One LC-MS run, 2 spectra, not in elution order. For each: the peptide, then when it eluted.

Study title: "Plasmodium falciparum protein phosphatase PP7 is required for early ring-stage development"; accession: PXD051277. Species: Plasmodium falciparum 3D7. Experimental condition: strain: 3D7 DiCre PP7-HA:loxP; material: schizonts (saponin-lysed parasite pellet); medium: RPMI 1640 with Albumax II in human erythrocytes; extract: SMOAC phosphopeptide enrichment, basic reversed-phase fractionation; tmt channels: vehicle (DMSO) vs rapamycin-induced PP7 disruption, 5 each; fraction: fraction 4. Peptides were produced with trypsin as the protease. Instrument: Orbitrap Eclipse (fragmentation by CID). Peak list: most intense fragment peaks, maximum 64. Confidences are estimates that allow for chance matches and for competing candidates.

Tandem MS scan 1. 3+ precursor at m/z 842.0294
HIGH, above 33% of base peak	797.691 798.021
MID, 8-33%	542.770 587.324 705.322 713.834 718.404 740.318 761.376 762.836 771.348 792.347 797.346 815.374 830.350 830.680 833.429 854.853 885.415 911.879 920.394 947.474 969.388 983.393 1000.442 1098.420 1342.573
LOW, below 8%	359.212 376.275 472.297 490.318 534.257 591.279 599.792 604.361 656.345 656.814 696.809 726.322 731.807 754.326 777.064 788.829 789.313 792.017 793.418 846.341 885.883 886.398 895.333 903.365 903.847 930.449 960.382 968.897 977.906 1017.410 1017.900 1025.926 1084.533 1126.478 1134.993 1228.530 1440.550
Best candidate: [+229.1629]-EIDS[+79.9663]NDDNNNHNDNNNK[+229.1629] 99%
Fragment assignments: y1 = 376.275 | y2 = 490.318 | y3 = 604.361 | y4 = 718.404 | y5 = 833.429 | y6 = 947.474 | y7 = 1084.533 | y7++ = 542.770 | y8++ = 599.792 | y9++ = 656.814 | y10++ = 713.834 | y11++ = 771.348 | y13++ = 885.883 | y14++ = 969.388 | b1 = 359.212 | b2 = 472.297 | b3 = 587.324 | b4 = 754.326 | b6 = 983.393 | b7 = 1098.420 | b10 = 1440.550 | b11++ = 789.313 | b13++ = 903.847 | y6-NH3 = 930.449 | y7-NH3++ = 534.257 | y8-NH3++ = 591.279 | y10-NH3++ = 705.322 | y11-NH3++ = 762.836 | y14-H3PO4++ = 920.394 | y14-H2O++ = 960.382 | y15-H3PO4++ = 977.906 | b4-H3PO4 = 656.345 | b6-H3PO4 = 885.415 | b7-H3PO4 = 1000.442 | b9-H3PO4 = 1228.530 | b10-H3PO4 = 1342.573 | b11-H3PO4++ = 740.318 | b12-H3PO4++ = 797.346 | b13-H3PO4++ = 854.853 | b13-NH3++ = 895.333 | b14-H3PO4++ = 911.879 | b15-H3PO4++ = 968.897 | b16-H3PO4++ = 1025.926
Elution time: 26.6 minutes

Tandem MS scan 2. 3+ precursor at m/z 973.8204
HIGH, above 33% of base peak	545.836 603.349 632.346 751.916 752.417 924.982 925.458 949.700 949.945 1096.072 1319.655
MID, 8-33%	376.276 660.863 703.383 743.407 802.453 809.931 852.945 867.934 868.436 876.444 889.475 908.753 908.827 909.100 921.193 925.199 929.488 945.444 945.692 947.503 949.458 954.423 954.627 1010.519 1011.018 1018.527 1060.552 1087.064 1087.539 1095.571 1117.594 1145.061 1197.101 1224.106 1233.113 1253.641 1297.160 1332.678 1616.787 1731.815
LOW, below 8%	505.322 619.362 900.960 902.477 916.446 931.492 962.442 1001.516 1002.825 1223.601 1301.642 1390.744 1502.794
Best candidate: [+229.1629]-SISDAVSEVSDLS[+79.9663]DDNK[+229.1629]NEK[+229.1629] 99%
Fragment assignments: y1 = 376.276 | y2 = 505.322 | y3 = 619.362 | y5++ = 545.836 | y6++ = 603.349 | y7++ = 660.863 | b4 = 632.346 | b5 = 703.383 | b6 = 802.453 | b8 = 1018.527 | b9 = 1117.594 | b11 = 1319.655 | y9-H3PO4++ = 751.916 | y11-H3PO4++ = 852.945 | y12-H3PO4++ = 902.477 | y14-H3PO4++ = 1010.519 | y16-H3PO4++ = 1095.571 | b11-H2O = 1301.642 | b14-H3PO4 = 1616.787 | b15-H3PO4 = 1731.815 | b19-H3PO4++ = 1223.601 | y9-H3PO4++ isotope = 752.417 | y16-H3PO4++ isotope = 1096.072 | b19-H3PO4++ isotope = 1224.106
Elution time: 94.4 minutes